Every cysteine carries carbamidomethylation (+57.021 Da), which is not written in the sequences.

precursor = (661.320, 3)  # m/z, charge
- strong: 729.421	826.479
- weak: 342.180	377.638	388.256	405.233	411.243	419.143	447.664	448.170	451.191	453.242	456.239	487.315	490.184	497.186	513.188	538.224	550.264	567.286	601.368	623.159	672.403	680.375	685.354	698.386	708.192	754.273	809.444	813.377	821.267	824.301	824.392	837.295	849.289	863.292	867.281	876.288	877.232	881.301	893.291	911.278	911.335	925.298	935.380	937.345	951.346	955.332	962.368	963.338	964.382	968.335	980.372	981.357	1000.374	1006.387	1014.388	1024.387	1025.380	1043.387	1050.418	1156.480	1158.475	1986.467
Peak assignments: 342.180 int(NVQ) | 388.256 y(3) | 405.233 y(8)-NH3++ | 567.286 int(PGANVQ) | 601.368 y(5) | 672.403 y(6) | 729.421 y(7) | 809.444 y(8)-NH3 | 826.479 y(8) | 1025.380 b(11)-H2O | 1043.387 b(11) | 1156.480 b(12)
Best candidate: VTGTITDGTGSLPGANVQIK plus an iron(III) ion in place of three protons (+52.911 Da), site not determined
Match confidence: low, 40%
Precursor neutral mass: 1980.938 Da

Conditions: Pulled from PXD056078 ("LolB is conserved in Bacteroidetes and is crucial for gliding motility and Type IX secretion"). Taxonomy: Flavobacterium johnsoniae. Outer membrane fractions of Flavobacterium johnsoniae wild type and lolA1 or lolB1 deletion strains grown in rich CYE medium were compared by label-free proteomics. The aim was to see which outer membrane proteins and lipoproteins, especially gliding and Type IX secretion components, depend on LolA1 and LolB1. The peptides come from proteins digested with trypsin. Acquired on timsTOF Pro.